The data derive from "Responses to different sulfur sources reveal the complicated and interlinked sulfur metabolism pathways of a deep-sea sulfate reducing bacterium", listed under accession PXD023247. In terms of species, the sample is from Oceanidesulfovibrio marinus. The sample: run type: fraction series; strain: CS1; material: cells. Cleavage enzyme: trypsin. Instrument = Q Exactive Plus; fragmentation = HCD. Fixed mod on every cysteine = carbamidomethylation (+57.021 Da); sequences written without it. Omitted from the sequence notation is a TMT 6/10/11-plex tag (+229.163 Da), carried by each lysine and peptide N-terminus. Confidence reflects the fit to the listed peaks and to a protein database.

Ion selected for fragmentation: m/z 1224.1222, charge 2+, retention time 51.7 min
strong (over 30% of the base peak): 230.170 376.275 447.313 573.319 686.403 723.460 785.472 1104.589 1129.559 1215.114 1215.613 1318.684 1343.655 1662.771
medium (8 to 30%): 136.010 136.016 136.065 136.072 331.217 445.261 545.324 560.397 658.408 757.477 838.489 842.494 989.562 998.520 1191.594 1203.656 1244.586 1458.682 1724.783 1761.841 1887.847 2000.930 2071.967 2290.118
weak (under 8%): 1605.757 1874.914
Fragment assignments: y1 +K 376.28; y2 +A 447.31; y3 +I 560.40; y4 +Y 723.46; y5 +D 838.49; y6 +C 998.52; y7 +M 1129.56; y8 +D 1244.59; y9 +V 1343.66; y10 +D 1458.68; y11 +F 1605.76; y12 +G 1662.77; y13 +V 1761.84; y14 +I 1874.91; b1 +T 331.22; b2 +N 445.26; b3 +Q 573.32; b4 +I 686.40; b5 +V 785.47; b6 +G 842.49; b7 +F 989.56; b8 +D 1104.59; b9 +V 1203.66; b10 +D 1318.68; b13 +MCD 1724.78; b14 +Y 1887.85; b15 +I 2000.93; b16 +A 2071.97; a3 545.32; a4 658.41; a5 757.48; prec-H2O++ 1215.11; prec-NH3++ 1215.61; cleaved tag 230.17
Peptide matches: {"TNQIVGFDVDMCDYIAK": "almost certain, 99%"}
Modified residues: only the fixed ones; Chemical formula: C102[13C]8H173N23[15N]2O33S2; Calculated monoisotopic mass: 2446.2278 Da; Mass error: +0.8 ppm; Share of listed intensity explained: 93%; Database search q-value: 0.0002; Source protein: Amino acid ABC transporter substrate-binding protein (DQK91_12575, A0A6P1ZHA6); Taxon: Oceanidesulfovibrio marinus; Measured neutral mass: 2446.230 Da; Order not shown by the fragments: none